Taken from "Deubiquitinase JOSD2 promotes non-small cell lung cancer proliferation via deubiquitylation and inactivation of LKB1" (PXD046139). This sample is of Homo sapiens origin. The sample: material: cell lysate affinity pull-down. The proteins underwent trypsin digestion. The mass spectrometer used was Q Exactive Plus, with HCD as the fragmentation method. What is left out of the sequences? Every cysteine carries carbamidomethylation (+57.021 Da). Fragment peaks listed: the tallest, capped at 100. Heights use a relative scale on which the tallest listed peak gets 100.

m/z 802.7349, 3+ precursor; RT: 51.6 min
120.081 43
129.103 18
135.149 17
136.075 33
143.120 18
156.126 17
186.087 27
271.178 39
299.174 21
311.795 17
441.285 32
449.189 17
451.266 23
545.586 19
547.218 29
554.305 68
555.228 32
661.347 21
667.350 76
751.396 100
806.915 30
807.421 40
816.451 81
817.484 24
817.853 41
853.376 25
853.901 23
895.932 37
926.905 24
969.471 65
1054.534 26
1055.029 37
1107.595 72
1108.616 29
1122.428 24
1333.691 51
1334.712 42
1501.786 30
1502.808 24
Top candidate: GAGLGLFCEPAPEPGHPAALYGPK
Confidence in the match: highly likely
Competing matches: none found
PTMs: only the fixed ones
Molecular formula: C110H164N28O31S
Monoisotopic mass: 2405.1838 Da
Error: -0.4 ppm
Protein: Zinc finger protein Gfi-1 (GFI1, Q99684)
Location: 148-171
Taxon: Homo sapiens
Stretches of unproven order: G1-G3, G5-L6, C8-E9, P10-A11, P12-E13, P14-H16, P17-K24
Fragment ions:
* 120.081 = imm F
* 129.103 = y1-18
* 136.075 = imm Y
* 186.087 = b3
* 271.178 = a4
* 299.174 = b4
* 451.266 = b6-18
* 554.305 = y11(2+)
* 667.350 = y13(2+)
* 751.396 = y15(2+)
* 806.915 = y16-18(2+)
* 807.421 = y16-18(2+)+i
* 816.451 = y8
* 895.932 = y17(2+)
* 969.471 = y18(2+)
* 1054.534 = y20(2+)
* 1055.029 = y20(2+)+i
* 1107.595 = y11
* 1333.691 = y13
* 1501.786 = y15